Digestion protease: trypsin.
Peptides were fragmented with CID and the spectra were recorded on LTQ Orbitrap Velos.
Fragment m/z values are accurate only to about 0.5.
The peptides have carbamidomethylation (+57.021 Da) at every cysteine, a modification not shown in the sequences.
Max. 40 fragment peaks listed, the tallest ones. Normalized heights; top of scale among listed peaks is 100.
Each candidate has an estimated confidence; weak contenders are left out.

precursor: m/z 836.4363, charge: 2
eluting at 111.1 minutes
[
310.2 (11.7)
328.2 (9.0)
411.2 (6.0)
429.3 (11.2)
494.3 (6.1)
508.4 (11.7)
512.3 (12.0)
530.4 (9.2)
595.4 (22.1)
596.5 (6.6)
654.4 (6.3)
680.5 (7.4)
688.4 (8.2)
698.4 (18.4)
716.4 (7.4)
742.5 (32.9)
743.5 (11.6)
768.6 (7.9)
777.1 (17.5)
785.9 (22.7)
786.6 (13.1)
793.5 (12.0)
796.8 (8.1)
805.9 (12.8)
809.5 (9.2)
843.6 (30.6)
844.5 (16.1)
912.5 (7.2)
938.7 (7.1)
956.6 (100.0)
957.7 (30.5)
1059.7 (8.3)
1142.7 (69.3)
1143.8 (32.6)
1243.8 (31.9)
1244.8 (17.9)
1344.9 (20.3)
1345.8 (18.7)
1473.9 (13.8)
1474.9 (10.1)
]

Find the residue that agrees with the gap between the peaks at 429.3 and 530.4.
Measured gap 101.1 versus residue mass 101.0: a match to threonine (T).

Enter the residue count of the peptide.
Residues: 14.

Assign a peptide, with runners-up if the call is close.
TPETTWLTFSTFLK
P(correct): 99%

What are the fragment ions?
956.6 is y8+ | 1142.7 is y9+ | 742.5 is y6+ | 1143.8 is y9+ isotope | 1243.8 is y10+ | 843.6 is y7+ | 957.7 is y8+ isotope | 785.9 is y13++ | 595.4 is y5+ | 1344.9 is y11+ | 1345.8 is y11+ isotope | 698.4 is b6-H2O+ | 1244.8 is y10+ isotope | 777.1 is y13-H2O++ | 844.5 is y7+ isotope | 1473.9 is y12+ | 512.3 is b5-H2O+ | 508.4 is y4+ | 310.2 is b3-H2O+ | 743.5 is y6+ isotope | 429.3 is b4+ | 1474.9 is y12+ isotope | 530.4 is b5+ | 328.2 is b3+ | 1059.7 is b9-H2O+ | 688.4 is a6+ | 716.4 is b6+ | 912.5 is b8-H2O+ | 938.7 is y8-H2O+ | 596.5 is y5+ isotope | 411.2 is b4-H2O+

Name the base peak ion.
That's y8+ at m/z 956.6, in other words the last 8 residues (LTFSTFLK), charge 1+.

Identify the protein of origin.
PDxFFG protein (mhp165, Q601N7, Mesomycoplasma hyopneumoniae), residues 1500 to 1513.